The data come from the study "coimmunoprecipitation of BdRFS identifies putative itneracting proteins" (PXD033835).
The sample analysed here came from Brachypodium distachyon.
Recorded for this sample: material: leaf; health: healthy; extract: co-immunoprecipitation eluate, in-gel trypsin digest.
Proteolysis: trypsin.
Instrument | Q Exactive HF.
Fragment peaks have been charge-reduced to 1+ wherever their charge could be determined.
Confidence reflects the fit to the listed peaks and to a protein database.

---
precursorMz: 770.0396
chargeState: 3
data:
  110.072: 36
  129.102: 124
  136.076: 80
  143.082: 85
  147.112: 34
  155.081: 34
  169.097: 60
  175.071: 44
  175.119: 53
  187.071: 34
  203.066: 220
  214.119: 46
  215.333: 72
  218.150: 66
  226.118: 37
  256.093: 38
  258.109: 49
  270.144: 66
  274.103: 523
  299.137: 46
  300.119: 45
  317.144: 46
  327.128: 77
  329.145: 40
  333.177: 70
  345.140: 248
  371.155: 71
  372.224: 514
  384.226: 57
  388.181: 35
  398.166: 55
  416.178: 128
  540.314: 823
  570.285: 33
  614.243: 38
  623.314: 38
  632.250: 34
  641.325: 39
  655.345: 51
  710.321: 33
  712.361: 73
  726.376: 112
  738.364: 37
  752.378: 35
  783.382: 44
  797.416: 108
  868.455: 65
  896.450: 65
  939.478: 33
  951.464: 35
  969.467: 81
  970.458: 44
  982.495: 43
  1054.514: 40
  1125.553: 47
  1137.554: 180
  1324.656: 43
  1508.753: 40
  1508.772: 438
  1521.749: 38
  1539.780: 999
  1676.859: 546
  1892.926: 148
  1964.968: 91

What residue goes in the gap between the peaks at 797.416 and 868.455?
Between the peaks lies a gap of 71.039, matching alanine (A), for which the residue mass is 71.037.

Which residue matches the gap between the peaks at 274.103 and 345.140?
A difference of 71.037 is observed; it matches alanine (A), residue mass 71.037.

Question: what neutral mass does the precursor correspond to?
Evaluating 3 × (m/z − 1.00728) gives 2307.097 Da.

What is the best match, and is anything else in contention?
1) SDAAATDPAPGTKADAAAADPAPGAK, 0.99

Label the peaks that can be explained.
- 540.31: y6
- 1676.86: y19
- 274.10: b3
- 372.22: y4
- 1508.77: y17
- 345.14: b4
- 203.07: b2
- 1892.93: y21
- 416.18: b5
- 129.10: y1-H2O
- 726.38: y8
- 797.42: y9
- 143.08: int. AA
- 327.13: b4-H2O
- 218.15: y2
- 868.46: y10
- 896.45: y20++
- 169.10: int. PA
- 384.23: int. PGTK
- 398.17: b5-H2O
- 655.35: y7
- 258.11: int. DAA
- 1125.55: y13
- 214.12: int. AAA
- 317.14: a4
- 175.07: a2
- 982.50: y22++
- 1054.51: y12
- 329.15: int. DAAA
- 614.24: b7-H2O
- 256.09: b3-H2O
- 226.12: int. APG
- 388.18: a5
- 187.07: int. DA
- 632.25: b7
- 147.11: y1
- 155.08: int. PG
- 570.29: int. PGTKAD

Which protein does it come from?
MBD domain-containing protein (LOC100825551, I1IMB4), residues 293 to 318.

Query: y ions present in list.
y1, y2, y4, y6, y7, y8, y9, y10, y12, y13, y17, y19, y20, y21 and y22.

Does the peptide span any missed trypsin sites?
Cleavage was missed after K13, for a total of 1.